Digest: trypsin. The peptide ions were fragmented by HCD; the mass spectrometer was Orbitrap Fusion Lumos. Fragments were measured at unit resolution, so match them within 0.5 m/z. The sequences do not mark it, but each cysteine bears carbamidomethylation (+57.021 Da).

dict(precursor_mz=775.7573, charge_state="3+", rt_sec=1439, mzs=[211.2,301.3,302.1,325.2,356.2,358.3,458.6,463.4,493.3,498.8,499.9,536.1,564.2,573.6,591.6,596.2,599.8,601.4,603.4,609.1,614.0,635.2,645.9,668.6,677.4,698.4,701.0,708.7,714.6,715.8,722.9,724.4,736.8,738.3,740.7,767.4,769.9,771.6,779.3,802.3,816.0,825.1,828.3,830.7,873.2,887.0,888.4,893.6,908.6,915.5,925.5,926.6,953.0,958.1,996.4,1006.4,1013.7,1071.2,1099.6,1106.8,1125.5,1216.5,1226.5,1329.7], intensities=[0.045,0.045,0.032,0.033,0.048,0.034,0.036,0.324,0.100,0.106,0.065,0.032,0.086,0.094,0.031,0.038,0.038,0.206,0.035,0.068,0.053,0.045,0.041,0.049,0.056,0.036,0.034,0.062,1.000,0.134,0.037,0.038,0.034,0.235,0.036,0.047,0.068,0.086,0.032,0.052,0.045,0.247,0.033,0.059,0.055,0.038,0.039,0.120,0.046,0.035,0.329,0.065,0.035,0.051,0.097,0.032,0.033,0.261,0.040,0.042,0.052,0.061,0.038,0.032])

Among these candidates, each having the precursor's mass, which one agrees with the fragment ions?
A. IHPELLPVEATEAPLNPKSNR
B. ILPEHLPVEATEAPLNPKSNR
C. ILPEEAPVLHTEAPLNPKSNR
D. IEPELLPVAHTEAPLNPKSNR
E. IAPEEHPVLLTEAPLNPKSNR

E

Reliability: 0.99
Fragment assignments: y_8^2 at 463.4, y_9^2 at 498.8, y_5 at 601.4, y_11^2 at 614.0, b_6 at 677.4, y_6-NH3 at 698.4, b_13^2 at 701.0, y_19^3 at 714.6, y_20^3 at 738.3, y_15^2 at 825.1, y_16^2 at 893.6, y_8 at 925.5, y_8 isotope at 926.6, y_17^2 at 958.1, y_9 at 996.4, y_19^2 at 1071.2, b_10 at 1099.6, y_20^2 at 1106.8, y_10 at 1125.5, b_12 at 1329.7